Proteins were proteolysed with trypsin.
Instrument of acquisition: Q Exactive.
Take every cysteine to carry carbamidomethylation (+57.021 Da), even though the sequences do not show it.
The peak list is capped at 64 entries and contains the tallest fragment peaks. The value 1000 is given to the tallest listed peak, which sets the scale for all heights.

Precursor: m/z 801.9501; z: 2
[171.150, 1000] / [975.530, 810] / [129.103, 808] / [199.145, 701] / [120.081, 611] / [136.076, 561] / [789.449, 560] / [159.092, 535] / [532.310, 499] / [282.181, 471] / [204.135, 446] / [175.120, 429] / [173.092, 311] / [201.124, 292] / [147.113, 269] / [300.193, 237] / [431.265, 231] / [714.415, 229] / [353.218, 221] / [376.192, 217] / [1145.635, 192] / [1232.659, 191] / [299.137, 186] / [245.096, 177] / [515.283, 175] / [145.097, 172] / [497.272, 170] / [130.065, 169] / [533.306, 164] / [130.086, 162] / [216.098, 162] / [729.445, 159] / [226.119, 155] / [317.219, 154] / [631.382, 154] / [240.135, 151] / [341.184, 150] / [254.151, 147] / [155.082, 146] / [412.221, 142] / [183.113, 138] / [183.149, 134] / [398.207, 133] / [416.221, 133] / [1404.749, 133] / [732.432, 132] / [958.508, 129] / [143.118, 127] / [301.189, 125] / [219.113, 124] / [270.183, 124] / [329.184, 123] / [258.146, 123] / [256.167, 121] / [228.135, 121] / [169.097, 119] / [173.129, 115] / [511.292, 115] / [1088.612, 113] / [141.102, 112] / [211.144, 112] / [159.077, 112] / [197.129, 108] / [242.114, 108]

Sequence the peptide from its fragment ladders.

With a charge of 2+, the precursor at m/z 801.9501 amounts to 1601.886 Da as a neutral molecule.

Stepping through the y ions from the C-terminus, beginning from water plus a proton (19.018):
y1 147.113: +128.095 = K
y2 204.135: +57.022 = G
y3 317.219: +113.084 = L/I
y4 431.265: +114.046 = N
y5 532.310: +101.045 = T
y6 631.382: +99.072 = V
y7 732.432: +101.050 = T
y8 789.449: +57.017 = G
y9 975.530: +186.081 = W
y10 1088.612: +113.082 = L/I
y11 1145.635: +57.023 = G
y12 1232.659: +87.024 = S
y14 1404.749: +172.090 = a gap (could be A + T, in either order)
Spacing between the final y ion and MH+: 198.14 = a mass that would fit V + V

For the b series, read from the N-terminus and start from a proton (1.007):
b2 199.145: +198.138 = a mass that would fit V + V
b3 300.193: +101.048 = T
b(n) 515.283: +215.090 = a gap (could be N + T, or Q + S, in either order)

Across the two ladders, b 300.193 to the complement of y 1232.659: 71.05 = A

The steps fix [198.138 Da]TASGLWGTVTNLGK, where a mass stands for residues that they leave open. L stands for leucine or isoleucine, which have the same mass.

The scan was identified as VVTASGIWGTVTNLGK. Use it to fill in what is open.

198.138 Da is VV, whose residues add up to 198.137.
The whole peptide comes to 1601.878 Da, against 1601.886 measured.

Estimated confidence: high
Ions assigned: 129.103 -> y1-H2O, 130.086 -> y1-NH3, 145.097 -> internal TA-CO, 147.113 -> y1, 155.082 -> internal TA-H2O, 159.077 -> internal AS, 159.092 -> imm. W, 171.150 -> a2, 173.092 -> internal TA, 173.129 -> internal VT-CO, 183.113 -> internal VT-H2O, 199.145 -> b2, 201.124 -> internal VT, 204.135 -> y2, 216.098 -> internal TN, 228.135 -> internal NL, 240.135 -> internal SGI-H2O, 258.146 -> internal SGI, 282.181 -> b3-H2O, 300.193 -> b3, 317.219 -> y3, 329.184 -> internal TNL, 353.218 -> b4-H2O, 431.265 -> y4, 497.272 -> b6-H2O, 515.283 -> b6, 532.310 -> y5, 631.382 -> y6, 714.415 -> y7-H2O, 732.432 -> y7, 789.449 -> y8, 958.508 -> y9-NH3, 975.530 -> y9, 1088.612 -> y10, 1145.635 -> y11, 1232.659 -> y12, 1404.749 -> y14